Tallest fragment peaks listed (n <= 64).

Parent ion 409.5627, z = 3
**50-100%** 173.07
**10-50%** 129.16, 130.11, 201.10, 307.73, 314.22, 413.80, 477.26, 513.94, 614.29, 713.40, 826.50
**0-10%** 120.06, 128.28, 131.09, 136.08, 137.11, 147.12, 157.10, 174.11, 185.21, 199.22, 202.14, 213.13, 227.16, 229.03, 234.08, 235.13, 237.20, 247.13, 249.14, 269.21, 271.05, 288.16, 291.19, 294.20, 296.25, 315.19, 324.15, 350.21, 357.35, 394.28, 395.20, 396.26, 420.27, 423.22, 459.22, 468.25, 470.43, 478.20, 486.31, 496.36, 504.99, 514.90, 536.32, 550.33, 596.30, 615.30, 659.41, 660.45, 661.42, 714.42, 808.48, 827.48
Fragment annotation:
m/z 147.12: y(1) +K
m/z 291.19: y(3) +GS
m/z 420.27: y(4) +E
m/z 477.26: y(5) +G
m/z 614.29: y(6) +H
m/z 713.40: y(7) +V
m/z 357.35: y(7)(2+)
m/z 826.50: y(8) +L
m/z 413.80: y(8)(2+)
m/z 470.43: y(9)(2+) +L
m/z 314.22: y(9)(3+)
m/z 513.94: y(10)(2+) +S
m/z 201.10: b(2) +SL
m/z 129.16: y(1)-H2O
m/z 596.30: y(6)-H2O
m/z 496.36: b(5)-H2O
m/z 173.07: a(2)
m/z 486.31: a(5)
m/z 478.20: y(5)+i
m/z 615.30: y(6)+i
m/z 714.42: y(7)+i
m/z 827.48: y(8)+i
Likeliest peptide: SLSLLVHGEGSK
Estimated probability: 99%
Precursor error: -0.3 ppm | Backbone bonds with an ion: 9 of 11 | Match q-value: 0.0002 | Source protein: DNA-directed RNA polymerase subunit alpha (rpoA, B8I808) | Protein positions: 84-95 | Species: Ruminiclostridium cellulolyticum | Residues the ladder does not order: S1-L2, G10-S11

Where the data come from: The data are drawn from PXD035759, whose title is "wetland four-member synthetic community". Sample conditions: organism: Ruminiclostridium cellulolyticum + Desulfovibrio vulgaris + Methanospirillum hungatei + Methanosaeta concilii; strain: H10 + Hildenborough + JF-1 + GP6; material: cells (quad-culture cell pellet); medium: modified VM medium with 10 g/L cellulose. Peptides were generated by digestion with trypsin. Fragmentation by HCD; spectra measured on LTQ Orbitrap Elite. Fragments were measured at unit resolution, so match them within 0.5 m/z.